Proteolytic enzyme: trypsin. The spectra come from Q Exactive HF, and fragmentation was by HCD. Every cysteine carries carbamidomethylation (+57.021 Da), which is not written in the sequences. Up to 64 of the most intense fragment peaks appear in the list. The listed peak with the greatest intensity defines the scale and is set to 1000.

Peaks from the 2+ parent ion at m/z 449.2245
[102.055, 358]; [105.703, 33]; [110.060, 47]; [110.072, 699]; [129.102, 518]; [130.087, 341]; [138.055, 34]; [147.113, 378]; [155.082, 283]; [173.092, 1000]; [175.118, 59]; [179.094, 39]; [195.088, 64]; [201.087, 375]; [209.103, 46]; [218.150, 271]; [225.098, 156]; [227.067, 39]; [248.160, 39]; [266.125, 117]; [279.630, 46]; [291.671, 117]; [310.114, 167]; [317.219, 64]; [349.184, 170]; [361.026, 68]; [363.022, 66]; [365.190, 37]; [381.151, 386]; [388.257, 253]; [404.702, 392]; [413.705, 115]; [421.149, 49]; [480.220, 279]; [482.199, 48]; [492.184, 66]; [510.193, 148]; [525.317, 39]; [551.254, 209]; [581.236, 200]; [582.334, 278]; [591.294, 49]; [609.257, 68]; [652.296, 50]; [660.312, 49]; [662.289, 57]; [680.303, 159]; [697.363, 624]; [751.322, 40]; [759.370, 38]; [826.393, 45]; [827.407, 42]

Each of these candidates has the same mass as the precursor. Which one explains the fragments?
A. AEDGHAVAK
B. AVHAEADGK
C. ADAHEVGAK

AEDGHAVAK, candidate A.

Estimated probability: 99%
Identified fragments: [(147.113, "y1"), (218.150, "y2"), (317.219, "y3"), (388.257, "y4"), (525.317, "y5"), (582.334, "y6"), (291.671, "y6 2+"), (697.363, "y7"), (349.184, "y7 2+"), (826.393, "y8"), (413.705, "y8 2+"), (201.087, "b2"), (510.193, "b5"), (581.236, "b6"), (680.303, "b7"), (129.102, "y1-H2O"), (130.087, "y1-NH3"), (404.702, "y8-H2O 2+"), (492.184, "b5-H2O"), (662.289, "b7-H2O"), (173.092, "a2"), (482.199, "a5"), (195.088, "internal GH"), (209.103, "internal HA"), (266.125, "internal GHA"), (310.114, "internal DGH"), (381.151, "internal DGHA"), (102.055, "Imm-E"), (110.072, "Imm-H")]